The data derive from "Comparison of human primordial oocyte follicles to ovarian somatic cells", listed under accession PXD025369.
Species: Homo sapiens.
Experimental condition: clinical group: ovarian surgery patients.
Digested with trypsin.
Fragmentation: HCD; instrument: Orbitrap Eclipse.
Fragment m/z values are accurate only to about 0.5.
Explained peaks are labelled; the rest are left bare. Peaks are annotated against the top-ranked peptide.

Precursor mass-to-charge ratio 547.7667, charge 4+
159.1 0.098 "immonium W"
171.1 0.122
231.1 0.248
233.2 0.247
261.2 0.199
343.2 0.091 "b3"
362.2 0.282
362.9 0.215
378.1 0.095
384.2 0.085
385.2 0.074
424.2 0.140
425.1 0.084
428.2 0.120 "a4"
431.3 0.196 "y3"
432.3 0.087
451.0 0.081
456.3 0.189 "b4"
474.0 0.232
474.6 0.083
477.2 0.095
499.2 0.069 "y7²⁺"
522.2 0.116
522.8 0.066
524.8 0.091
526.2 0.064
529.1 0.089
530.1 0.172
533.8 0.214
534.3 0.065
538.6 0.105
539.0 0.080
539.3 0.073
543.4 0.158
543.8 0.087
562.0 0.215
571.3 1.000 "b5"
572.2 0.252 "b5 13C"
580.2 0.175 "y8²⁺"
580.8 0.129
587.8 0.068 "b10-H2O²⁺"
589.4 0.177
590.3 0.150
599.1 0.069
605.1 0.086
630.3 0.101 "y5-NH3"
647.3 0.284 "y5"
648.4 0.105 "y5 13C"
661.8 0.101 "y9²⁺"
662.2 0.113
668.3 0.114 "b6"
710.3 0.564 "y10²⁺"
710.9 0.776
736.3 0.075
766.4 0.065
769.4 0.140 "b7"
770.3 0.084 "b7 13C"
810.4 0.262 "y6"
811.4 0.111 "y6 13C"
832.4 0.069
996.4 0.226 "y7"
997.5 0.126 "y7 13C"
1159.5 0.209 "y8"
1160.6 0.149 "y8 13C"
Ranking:
  REGIDPTPYYWYTDQRK 99%
Modifications: none; Formula: C100H142N26O30; Calculated monoisotopic mass: 2187.0385 Da; Mass error: -0.4 ppm; Bonds covered: 11 of 16; Organism: Homo sapiens; Measured neutral mass: 2187.038 Da